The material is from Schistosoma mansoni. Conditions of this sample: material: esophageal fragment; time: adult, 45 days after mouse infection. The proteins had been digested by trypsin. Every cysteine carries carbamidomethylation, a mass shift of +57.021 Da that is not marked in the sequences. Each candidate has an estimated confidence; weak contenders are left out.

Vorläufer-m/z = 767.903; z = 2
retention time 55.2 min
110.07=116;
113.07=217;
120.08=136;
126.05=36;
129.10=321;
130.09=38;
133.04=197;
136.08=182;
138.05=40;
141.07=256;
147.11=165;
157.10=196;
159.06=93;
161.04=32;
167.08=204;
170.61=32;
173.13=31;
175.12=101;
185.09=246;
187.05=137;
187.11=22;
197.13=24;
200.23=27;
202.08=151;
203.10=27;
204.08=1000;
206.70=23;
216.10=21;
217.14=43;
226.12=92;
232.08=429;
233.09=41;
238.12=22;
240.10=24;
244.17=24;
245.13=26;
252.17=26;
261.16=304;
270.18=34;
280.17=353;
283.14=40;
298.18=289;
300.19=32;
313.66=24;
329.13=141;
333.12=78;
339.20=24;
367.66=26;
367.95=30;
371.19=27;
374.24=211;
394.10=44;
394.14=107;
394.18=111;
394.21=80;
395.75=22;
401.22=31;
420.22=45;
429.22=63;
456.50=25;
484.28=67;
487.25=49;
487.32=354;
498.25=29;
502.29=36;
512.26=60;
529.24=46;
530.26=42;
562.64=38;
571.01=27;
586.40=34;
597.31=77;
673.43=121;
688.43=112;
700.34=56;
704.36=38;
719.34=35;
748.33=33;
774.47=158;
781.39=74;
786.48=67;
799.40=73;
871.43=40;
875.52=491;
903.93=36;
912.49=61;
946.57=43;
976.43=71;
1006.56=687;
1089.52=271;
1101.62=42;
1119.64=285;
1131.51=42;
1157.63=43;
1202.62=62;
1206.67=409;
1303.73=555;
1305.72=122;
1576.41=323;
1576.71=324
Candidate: CAPSLMTTSVLLNK (prob. 99%)
Elemental formula: C65H115N17O21S2
Theoretical neutral mass: 1533.7895 Da
Matched intensity: 60%
Order not shown by the fragments: C1-A2
Ion assignments: 147.11 y1, 261.16 y2, 374.24 y3, 487.32 y4, 586.40 y5, 673.43 y6, 774.47 y7, 875.52 y8, 1006.56 y9, 1119.64 y10, 1206.67 y11, 1303.73 y12, 232.08 b2, 329.13 b3, 529.24 b5, 129.10 y1-H2O, 130.09 y1-NH3, 1101.62 y10-H2O, 133.04 a1, 204.08 a2, 157.10 int PS-CO, 167.08 int PS-H2O, 185.09 int PS, 187.11 int SV, 203.10 int TT, 217.14 int LM-CO, 245.13 int LM, 280.17 int PSL-H2O, 298.18 int PSL, 300.19 int SVL, 429.22 int PSLM, 530.26 int PSLMT